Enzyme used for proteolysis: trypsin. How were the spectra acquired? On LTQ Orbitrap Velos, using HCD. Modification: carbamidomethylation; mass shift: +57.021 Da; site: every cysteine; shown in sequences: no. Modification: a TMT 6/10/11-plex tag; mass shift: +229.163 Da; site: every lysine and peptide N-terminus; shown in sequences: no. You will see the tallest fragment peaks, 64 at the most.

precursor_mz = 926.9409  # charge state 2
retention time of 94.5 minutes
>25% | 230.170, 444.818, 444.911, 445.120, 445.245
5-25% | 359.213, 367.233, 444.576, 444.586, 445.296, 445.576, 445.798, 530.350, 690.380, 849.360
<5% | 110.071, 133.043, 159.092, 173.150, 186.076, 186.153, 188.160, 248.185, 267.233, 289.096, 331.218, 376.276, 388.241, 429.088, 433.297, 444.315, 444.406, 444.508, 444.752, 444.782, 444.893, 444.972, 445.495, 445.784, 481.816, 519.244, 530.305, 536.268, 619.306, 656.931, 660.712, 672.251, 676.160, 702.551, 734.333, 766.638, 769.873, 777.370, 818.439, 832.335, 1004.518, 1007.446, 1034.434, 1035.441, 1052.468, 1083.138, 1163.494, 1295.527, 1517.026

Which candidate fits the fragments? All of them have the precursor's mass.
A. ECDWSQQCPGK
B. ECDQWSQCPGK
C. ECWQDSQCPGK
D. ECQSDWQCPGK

ECQSDWQCPGK, listed as D. Counting the matched b and y ions gives 9 for A, 9 for B, 9 for C and 12 for D.

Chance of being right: 0.99
Fragment matches:
ion	m/z
whole tag	230.170
b5	849.360
y3	530.350
y4	690.380
b1	359.213
y1	376.276
b2	519.244
a3	619.306
imm(W)	159.092
a1	331.218
b6	1035.441
b7	1163.494
y6	1004.518
b4	734.333
imm(C(cam))	133.043
a6	1007.446
b5-NH3	832.335
y2	433.297
y5	818.439